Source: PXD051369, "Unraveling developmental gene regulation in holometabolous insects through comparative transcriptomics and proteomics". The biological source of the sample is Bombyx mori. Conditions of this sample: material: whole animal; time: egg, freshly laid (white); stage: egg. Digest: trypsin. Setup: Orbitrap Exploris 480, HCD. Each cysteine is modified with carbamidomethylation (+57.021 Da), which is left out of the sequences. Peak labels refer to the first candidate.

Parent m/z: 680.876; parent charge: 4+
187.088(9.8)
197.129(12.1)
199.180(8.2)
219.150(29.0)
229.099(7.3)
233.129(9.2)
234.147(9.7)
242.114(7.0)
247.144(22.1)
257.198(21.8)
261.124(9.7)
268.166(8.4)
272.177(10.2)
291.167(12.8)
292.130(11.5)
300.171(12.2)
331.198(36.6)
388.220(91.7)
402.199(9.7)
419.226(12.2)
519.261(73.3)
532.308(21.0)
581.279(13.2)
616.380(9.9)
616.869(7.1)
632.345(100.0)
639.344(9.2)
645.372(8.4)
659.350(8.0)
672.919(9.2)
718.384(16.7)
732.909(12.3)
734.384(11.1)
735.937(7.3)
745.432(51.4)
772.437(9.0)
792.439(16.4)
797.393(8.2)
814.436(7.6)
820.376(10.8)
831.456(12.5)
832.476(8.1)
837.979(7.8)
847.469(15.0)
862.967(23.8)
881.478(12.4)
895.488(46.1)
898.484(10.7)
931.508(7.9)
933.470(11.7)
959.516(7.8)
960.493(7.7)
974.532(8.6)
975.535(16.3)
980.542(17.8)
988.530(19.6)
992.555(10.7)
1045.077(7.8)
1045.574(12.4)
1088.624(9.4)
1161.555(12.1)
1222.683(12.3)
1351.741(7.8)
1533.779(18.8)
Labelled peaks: none made
Best candidate: no confident match